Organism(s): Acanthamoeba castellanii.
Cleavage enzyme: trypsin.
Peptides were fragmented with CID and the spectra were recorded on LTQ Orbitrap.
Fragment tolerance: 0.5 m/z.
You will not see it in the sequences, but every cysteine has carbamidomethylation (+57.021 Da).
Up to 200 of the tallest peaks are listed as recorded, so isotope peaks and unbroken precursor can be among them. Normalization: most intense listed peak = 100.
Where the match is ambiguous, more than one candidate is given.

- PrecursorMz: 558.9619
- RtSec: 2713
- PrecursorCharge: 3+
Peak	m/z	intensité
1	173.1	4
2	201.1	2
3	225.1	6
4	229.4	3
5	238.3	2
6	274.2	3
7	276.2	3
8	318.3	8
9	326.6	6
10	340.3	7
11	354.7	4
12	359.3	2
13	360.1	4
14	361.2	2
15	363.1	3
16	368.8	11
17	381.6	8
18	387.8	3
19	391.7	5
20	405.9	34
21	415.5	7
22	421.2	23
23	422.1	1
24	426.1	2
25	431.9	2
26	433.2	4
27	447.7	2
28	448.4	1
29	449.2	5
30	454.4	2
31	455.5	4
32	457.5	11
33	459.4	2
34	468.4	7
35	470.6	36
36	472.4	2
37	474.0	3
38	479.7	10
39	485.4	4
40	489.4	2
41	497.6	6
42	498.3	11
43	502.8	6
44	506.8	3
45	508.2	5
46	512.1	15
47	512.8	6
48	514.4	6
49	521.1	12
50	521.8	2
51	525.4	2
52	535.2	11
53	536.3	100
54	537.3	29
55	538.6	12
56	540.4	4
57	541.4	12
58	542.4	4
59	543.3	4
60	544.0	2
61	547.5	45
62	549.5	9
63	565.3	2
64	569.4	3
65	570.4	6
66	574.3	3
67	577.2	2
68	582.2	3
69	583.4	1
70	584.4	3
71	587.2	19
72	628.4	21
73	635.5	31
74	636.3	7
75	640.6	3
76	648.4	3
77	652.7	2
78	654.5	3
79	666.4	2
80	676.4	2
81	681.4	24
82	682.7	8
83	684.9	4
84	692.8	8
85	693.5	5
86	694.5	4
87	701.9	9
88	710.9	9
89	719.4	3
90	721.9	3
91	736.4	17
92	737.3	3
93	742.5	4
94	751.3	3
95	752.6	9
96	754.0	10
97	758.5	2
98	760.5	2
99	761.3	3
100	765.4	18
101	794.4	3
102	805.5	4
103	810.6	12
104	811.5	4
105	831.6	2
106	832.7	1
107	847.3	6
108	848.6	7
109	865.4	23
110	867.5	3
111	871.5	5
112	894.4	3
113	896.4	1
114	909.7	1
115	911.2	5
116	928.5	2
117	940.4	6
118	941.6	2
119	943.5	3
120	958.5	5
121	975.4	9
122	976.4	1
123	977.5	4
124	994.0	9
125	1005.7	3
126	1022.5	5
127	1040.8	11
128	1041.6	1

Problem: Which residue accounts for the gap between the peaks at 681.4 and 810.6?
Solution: The residue mass of glutamate (E) is 129.0, which matches the gap of 129.2.

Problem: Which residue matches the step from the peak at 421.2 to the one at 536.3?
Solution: The separation is 115.1, consistent with aspartate (D) at residue mass 115.0.

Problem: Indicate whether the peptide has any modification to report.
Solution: No, there is none to report.

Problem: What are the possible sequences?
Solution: KPELNVEETVDFVR (firm, 99%)

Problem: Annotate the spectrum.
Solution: 274.2 y2; 368.8 y6++; 405.9 b7++; 421.2 y3; 422.1 y3 iso1; 468.4 b4; 470.6 b8++; 521.1 b9++; 536.3 y4; 537.3 y4 iso1; 547.5 y9++; 635.5 y5; 636.3 y5 iso1; 681.4 b6; 736.4 y6; 737.3 y6 iso1; 810.6 b7; 811.5 b7 iso1; 865.4 y7

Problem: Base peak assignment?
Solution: m/z 536.3 represents y4, namely the last 4 residues (DFVR), charge 1+.